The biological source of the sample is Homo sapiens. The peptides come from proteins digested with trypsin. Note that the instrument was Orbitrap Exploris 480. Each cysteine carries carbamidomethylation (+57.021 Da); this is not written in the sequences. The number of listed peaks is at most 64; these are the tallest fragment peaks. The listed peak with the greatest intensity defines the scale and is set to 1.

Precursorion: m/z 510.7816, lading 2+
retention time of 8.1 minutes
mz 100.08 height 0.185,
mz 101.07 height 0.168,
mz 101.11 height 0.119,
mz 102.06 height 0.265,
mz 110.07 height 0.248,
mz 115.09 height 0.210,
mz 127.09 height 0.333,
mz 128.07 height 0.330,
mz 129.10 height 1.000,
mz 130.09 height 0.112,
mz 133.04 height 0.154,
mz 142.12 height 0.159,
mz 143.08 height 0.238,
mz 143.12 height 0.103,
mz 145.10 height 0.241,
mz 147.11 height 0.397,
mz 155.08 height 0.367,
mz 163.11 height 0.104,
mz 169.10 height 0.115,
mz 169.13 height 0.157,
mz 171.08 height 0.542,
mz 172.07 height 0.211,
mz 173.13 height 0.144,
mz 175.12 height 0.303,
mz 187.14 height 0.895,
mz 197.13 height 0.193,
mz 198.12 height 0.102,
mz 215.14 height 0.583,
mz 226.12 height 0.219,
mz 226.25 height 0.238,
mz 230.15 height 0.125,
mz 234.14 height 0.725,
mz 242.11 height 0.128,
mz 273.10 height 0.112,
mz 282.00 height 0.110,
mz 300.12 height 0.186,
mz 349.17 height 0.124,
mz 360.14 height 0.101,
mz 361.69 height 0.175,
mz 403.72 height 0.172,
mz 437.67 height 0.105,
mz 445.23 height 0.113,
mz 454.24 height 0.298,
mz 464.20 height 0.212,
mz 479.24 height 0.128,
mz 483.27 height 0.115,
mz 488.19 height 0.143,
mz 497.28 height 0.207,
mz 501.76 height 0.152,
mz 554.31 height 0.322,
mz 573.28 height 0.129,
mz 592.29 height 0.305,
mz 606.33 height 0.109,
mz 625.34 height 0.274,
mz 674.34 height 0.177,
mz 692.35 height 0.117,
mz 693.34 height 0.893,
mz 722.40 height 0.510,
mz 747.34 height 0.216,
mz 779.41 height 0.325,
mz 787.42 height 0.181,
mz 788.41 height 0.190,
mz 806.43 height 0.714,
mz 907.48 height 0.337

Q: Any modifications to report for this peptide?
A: Yes, it has deamidation on N7.

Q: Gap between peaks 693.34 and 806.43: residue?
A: Observed 113.09, residue mass 113.08, matched to leucine or isoleucine (L/I).

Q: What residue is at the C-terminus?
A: K (lysine).

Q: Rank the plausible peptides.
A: LTITKDN(+0.98)SK 99%

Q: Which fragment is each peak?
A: 101.11 is imm K | 129.10 is y1-H2O | 130.09 is y1-NH3 | 147.11 is y1 | 187.14 is a2 | 197.13 is b2-H2O | 215.14 is b2 | 234.14 is y2 | 349.17 is y3 | 403.72 is y7++ | 445.23 is y8-H2O++ | 454.24 is y8++ | 464.20 is y4 | 592.29 is y5 | 693.34 is y6 | 787.42 is b7 | 788.41 is y7-H2O | 806.43 is y7 | 907.48 is y8

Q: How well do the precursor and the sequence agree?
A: Calc. m/z 510.7822, error -1.2 ppm.

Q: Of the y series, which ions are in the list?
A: y1, y2, y3, y4, y5, y6, y7 and y8.

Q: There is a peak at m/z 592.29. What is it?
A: Ion: y5. m/z: 592.29. Corresponds to the last 5 residues (KDNSK), charge 1+.

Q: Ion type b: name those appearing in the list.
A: b2 and b7.